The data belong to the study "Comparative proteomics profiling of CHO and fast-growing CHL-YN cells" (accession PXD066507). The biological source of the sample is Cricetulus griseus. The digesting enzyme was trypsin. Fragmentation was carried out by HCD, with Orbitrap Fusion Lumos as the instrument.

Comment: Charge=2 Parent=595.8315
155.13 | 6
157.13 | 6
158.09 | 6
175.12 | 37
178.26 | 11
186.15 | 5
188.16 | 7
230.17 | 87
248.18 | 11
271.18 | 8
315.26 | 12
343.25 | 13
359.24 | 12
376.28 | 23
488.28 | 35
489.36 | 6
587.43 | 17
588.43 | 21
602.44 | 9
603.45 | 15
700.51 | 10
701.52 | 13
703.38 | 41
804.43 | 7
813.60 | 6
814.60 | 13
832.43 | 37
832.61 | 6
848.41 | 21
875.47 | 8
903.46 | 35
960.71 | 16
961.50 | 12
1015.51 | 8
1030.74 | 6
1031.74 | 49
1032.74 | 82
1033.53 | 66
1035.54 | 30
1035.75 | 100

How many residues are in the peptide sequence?
Number of residues: 9.

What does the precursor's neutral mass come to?
1189.648 Da, i.e. (m/z − 1.00728) × 2.

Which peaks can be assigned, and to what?
y1 +R	175.12
y3 +AI	359.24
y4 +E	488.28
y8	848.41
b1 +[+229.1629]-L	343.25
b5	703.38
b6 +E	832.43
b7 +A	903.46
y1-NH3	158.09
y2-NH3	271.18
a1	315.26
a6	804.43
a7	875.47
whole tag	230.17

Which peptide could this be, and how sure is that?
[+229.1629]-LGSTDEAIR
How sure: very high
Next best: nothing close

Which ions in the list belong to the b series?
b1, b5, b6 and b7.

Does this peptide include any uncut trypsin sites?
No site was missed.

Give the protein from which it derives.
Caveolae associated 2 (Cavin2, G3IA88), residues 40 to 48.

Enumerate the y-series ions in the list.
y1, y3, y4 and y8.